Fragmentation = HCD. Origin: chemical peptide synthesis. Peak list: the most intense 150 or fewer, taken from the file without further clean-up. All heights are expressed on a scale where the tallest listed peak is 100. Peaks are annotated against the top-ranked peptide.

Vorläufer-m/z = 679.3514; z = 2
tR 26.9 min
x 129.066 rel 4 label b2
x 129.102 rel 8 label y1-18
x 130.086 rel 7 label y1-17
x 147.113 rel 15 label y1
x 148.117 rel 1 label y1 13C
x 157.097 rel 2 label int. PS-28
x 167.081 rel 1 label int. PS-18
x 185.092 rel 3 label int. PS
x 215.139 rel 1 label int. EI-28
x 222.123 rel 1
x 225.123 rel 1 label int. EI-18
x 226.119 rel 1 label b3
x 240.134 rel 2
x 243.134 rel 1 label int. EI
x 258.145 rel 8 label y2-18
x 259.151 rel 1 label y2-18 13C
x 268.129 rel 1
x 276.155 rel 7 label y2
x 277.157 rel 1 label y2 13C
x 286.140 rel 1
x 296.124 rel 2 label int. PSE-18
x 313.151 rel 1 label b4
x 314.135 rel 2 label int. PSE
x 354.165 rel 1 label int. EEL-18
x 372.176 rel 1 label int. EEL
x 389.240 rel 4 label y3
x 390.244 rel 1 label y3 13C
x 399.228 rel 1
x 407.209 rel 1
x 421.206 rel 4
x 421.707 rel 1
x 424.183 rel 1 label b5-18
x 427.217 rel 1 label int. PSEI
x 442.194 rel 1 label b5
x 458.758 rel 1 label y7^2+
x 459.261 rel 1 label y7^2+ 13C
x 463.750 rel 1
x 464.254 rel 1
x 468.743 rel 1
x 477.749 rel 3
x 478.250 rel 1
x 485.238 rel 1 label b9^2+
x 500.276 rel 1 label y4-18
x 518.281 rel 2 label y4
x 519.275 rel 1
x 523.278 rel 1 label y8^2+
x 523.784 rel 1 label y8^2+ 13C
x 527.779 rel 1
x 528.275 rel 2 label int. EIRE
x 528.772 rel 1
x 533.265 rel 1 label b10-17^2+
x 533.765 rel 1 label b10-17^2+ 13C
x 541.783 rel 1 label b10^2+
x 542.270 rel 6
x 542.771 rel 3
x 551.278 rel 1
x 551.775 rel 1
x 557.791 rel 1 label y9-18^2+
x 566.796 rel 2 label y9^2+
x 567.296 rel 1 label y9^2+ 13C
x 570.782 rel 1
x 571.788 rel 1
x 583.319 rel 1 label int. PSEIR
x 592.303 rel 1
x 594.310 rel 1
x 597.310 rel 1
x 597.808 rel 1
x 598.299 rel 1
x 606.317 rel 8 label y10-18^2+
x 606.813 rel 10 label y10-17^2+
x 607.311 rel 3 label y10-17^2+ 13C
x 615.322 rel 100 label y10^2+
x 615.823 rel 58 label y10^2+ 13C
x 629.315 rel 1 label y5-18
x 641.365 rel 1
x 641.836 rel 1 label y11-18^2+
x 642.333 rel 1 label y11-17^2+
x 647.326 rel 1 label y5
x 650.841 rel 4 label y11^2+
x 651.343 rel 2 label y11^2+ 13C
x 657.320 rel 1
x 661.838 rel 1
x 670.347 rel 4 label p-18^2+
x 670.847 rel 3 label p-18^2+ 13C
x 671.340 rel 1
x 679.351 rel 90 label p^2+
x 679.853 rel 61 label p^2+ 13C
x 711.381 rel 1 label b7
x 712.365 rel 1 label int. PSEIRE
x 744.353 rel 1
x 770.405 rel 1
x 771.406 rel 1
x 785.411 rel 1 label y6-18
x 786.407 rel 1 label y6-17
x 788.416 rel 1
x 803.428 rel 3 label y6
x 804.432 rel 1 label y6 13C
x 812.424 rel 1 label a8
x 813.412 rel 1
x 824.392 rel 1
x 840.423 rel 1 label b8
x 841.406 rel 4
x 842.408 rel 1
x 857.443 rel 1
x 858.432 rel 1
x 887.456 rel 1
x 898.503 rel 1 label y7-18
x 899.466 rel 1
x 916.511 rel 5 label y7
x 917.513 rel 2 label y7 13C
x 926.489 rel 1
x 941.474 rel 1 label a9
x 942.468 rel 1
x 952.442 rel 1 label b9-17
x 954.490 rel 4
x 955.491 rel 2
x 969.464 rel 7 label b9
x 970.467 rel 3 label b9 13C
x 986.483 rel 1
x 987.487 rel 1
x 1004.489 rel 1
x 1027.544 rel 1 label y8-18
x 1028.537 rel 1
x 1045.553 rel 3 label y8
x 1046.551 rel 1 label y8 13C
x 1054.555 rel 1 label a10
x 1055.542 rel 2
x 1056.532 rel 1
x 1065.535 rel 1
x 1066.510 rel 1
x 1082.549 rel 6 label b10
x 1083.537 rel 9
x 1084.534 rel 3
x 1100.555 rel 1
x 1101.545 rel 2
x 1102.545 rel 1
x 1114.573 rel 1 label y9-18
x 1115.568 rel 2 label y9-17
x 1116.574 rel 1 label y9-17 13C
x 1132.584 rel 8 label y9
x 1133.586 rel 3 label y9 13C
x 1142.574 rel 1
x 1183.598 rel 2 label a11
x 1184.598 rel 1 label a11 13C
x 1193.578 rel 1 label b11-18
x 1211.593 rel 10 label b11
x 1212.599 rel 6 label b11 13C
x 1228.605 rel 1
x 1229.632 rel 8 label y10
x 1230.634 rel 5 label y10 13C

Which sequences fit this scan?
GAPSEIREELEK, probability 99%

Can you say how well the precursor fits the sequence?
That is an error of -0.2 ppm, since the calculated m/z is 679.3515.

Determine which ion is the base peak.
The ion y10^2+ gives the peak at m/z 615.322; it corresponds to the last 10 residues (PSEIREELEK), charge 2+.

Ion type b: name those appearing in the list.
b2, b3, b4, b5, b7, b8, b9, b10 and b11.

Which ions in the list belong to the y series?
y1, y2, y3, y4, y5, y6, y7, y8, y9, y10 and y11.